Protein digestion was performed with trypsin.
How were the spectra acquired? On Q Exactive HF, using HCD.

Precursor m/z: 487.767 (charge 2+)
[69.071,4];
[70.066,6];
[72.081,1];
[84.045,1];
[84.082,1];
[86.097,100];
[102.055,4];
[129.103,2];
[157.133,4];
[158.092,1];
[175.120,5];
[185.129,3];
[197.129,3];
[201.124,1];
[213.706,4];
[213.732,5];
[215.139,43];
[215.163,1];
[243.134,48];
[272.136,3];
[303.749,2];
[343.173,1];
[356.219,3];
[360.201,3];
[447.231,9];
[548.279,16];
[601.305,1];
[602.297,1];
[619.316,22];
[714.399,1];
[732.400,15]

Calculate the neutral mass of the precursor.
The expression (m/z − 1.00728) × 2 evaluates to 973.519 Da.

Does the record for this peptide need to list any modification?
No, none.

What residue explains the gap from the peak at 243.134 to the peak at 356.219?
The distance between the peaks is 113.085, which fits the residue mass of leucine or isoleucine (L/I), 113.084.

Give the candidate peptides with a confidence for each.
IEIATSANR
ID confidence: firm, 99%
Next best: none

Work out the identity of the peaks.
175.120  y1
360.201  y3
447.231  y4
548.279  y5
619.316  y6
732.400  y7
243.134  b2
356.219  b3
158.092  y1-NH3
272.136  y2-NH3
343.173  y3-NH3
601.305  y6-H2O
215.139  a2
157.133  internal-IA-CO
185.129  internal-IA
84.045  imm(E-H2O)
86.097  imm(L/I)
102.055  imm(E)

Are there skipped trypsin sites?
No, none.

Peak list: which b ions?
b2 and b3.

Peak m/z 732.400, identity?
The peak at m/z 732.400 is y7: the last 7 residues (IATSANR), charge 1+.